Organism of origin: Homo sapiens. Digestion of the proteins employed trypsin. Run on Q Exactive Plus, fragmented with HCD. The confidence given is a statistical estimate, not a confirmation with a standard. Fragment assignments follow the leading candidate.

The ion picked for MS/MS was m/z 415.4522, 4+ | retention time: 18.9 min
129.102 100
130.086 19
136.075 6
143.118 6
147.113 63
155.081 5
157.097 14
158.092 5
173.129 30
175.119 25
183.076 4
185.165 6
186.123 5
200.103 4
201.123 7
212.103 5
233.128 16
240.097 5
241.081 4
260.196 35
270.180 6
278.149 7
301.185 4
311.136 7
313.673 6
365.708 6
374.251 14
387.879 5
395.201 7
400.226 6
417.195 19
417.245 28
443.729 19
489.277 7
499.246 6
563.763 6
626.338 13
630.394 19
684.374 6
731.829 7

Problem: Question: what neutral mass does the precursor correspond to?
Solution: Evaluating 4 × (m/z − 1.00728) gives 1657.780 Da.

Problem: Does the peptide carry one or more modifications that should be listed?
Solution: No, nothing to report.

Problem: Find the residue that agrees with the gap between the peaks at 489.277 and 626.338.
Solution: Observed 137.061, residue mass 137.059, matched to histidine (H).

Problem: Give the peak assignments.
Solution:
- y1+ +R, 175.119
- y3+ +KA, 374.251
- y4+ +D, 489.277
- y5+ +H, 626.338
- y5++, 313.673
- y6++ +Y, 395.201
- y7++ +P, 443.729
- b2+ +QA, 200.103
- y1-NH3+, 158.092
- y8-H2O++, 499.246
- y9-NH3++, 563.763
- b2-NH3+, 183.076
- b3-NH3+, 311.136
- imm Y, 136.075

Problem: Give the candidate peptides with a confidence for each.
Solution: QAQTSQEPYHDKAR
ID confidence: 99%

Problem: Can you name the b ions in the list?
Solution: b2.

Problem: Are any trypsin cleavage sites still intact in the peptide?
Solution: Missed cleavages: 1; C-terminal to K12.